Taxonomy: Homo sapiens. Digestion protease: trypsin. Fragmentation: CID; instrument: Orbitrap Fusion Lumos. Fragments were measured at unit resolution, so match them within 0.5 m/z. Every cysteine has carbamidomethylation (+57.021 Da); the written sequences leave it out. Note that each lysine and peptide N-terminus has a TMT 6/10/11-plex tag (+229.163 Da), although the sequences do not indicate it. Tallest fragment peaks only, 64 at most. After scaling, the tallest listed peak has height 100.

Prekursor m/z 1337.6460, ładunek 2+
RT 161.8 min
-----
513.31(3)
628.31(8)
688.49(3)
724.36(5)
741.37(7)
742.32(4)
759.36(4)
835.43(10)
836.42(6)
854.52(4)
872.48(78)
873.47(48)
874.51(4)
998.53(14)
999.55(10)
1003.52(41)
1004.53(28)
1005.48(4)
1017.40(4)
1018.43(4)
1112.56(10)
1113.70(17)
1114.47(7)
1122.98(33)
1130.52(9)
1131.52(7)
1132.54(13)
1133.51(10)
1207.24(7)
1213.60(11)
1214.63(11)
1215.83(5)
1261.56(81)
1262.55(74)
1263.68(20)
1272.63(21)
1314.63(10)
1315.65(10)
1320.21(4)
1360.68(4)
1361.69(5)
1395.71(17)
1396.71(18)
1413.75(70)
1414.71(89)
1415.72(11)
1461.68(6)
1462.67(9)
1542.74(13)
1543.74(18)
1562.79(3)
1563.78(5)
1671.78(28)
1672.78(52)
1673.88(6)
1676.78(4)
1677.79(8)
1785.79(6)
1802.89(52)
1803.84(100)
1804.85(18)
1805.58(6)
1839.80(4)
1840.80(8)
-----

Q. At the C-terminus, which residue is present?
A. It is leucine or isoleucine (L/I).

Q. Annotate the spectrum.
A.
| m/z | ion |
|---|---|
| 872.48 | y8 |
| 1003.52 | y9 +M |
| 1132.54 | y10 +E |
| 1261.56 | y11 +E |
| 1360.68 | y12 +V |
| 1461.68 | y13 +T |
| 1562.79 | y14 +T |
| 1676.78 | y15 +N |
| 1839.80 | y16 +Y |
| 688.49 | b4 |
| 835.43 | b5 +F |
| 998.53 | b6 +Y |
| 1112.56 | b7 +N |
| 1213.60 | b8 +T |
| 1314.63 | b9 +T |
| 1413.75 | b10 +V |
| 1542.74 | b11 +E |
| 1671.78 | b12 +E |
| 1802.89 | b13 +M |
| 513.31 | y5-17 |
| 854.52 | y8-18 |
| 1395.71 | b10-18 |
| 1396.71 | b10-17 |
| 1785.79 | b13-17 |
| 836.42 | b5 13C |
| 873.47 | y8 13C |
| 999.55 | b6 13C |
| 1004.53 | y9 13C |
| 1133.51 | y10 13C |
| 1262.55 | y11 13C |
| 1315.65 | b9 13C |

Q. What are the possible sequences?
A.
* DIETFYNTTVEEMPMNVADLI | almost certain, 99%

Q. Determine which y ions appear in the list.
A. y8, y9, y10, y11, y12, y13, y14, y15 and y16.